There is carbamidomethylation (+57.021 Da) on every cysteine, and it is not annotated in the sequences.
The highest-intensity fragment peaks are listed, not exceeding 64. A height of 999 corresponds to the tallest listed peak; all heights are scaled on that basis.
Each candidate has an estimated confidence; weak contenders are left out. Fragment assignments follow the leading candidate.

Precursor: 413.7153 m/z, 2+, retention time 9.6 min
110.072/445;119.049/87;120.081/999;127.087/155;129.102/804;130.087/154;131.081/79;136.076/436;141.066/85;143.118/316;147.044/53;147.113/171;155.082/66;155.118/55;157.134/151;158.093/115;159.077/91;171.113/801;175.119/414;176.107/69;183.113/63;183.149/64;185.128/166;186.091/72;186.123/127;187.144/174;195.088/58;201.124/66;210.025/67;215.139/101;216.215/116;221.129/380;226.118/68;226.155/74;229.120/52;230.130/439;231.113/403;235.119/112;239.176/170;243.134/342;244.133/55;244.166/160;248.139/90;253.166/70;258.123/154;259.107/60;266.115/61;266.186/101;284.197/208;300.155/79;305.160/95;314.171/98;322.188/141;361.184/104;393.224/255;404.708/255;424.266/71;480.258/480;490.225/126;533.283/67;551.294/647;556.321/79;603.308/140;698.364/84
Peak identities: 120.081 [imm F], 158.093 [y1-NH3+], 175.119 [y1+], 248.139 [a2+], 258.123 [b2-H2O+], 259.107 [b2-NH3+], 305.160 [y2-NH3+], 322.188 [y2+], 393.224 [y3+], 404.708 [prec-H2O++], 480.258 [y4+], 533.283 [y5-H2O+], 551.294 [y5+], 698.364 [y6+]
Suggested sequence: QFASAFR, very strong, 99%
PTMs: none | Theoretical neutral mass: 825.4133 Da | Protein: RRM domain-containing protein (LOC100821951, I1I9E3) | Residues: 197-203 | Organism: Brachypodium distachyon

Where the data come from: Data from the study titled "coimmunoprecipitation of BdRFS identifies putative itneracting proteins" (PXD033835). Organism(s): Brachypodium distachyon. Co-IP eluates run briefly on 12.5% SDS-PAGE, excised as single band, reduced, alkylated, in-gel trypsin digested; nanoLC on C18 PepMap 25 cm, 30 min gradient; Q Exactive HF-X top-15 DDA with HCD. The digestion used trypsin. These are HCD spectra.